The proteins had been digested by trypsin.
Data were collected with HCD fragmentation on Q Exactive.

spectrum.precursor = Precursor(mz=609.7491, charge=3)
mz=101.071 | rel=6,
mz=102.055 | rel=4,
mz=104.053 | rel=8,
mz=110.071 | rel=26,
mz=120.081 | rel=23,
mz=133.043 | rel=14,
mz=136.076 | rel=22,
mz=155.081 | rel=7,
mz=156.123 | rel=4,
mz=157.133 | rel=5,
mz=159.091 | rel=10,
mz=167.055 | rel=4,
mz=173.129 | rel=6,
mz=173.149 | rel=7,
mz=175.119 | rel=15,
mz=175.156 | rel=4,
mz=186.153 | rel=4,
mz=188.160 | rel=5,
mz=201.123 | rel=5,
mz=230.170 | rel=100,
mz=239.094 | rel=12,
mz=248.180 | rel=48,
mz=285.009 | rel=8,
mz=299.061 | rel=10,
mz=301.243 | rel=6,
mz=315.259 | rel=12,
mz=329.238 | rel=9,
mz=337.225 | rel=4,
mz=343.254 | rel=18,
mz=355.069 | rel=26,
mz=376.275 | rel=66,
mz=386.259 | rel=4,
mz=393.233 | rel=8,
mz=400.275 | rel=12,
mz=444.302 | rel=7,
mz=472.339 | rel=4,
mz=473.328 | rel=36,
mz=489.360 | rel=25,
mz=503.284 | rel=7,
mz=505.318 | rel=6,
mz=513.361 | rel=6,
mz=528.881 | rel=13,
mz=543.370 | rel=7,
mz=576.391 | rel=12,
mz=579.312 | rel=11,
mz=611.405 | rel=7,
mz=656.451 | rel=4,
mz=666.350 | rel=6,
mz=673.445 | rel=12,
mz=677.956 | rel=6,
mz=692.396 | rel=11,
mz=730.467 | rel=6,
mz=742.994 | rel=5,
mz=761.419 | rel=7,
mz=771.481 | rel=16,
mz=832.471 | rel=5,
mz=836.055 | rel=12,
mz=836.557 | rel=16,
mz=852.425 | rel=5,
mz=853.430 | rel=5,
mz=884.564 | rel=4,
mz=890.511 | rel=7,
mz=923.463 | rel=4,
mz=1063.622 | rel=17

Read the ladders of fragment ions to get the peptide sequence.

In neutral form, the 3+ precursor at m/z 609.7491 has a mass of 1826.225 Da.

b series from the N-terminal end, starting value H+ (1.007):
b1 343.254: +342.247 = L/I with the terminal +229.16
b2 444.302: +101.048 = T
b3 543.370: +99.068 = V
b4 656.451: +113.081 = L/I
b5 771.481: +115.030 = D
b6 884.564: +113.083 = L/I
The whole peptide (MH+ - H2O) lies 924.66 above the last b ion, matching a gap of unknown composition

Partial sequence: [TMT6plex]-LTVLDL[924.66]. L stands for leucine or isoleucine, which have the same mass.

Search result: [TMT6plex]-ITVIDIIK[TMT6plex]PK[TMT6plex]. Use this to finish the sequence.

924.66 = IK[TMT6plex]PK[TMT6plex] (calculated 924.653)
Whole peptide: calculated 1826.221 Da, measured 1826.225.

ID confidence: 0.99
Fragment assignments: {"230.170": "whole tag", "315.259": "a1", "343.254": "b1", "376.275": "y1", "444.302": "b2", "472.339": "y4++", "473.328": "y2", "528.881": "y5++", "543.370": "b3", "656.451": "b4", "677.956": "b8++", "742.994": "y9++", "771.481": "b5", "884.564": "b6"}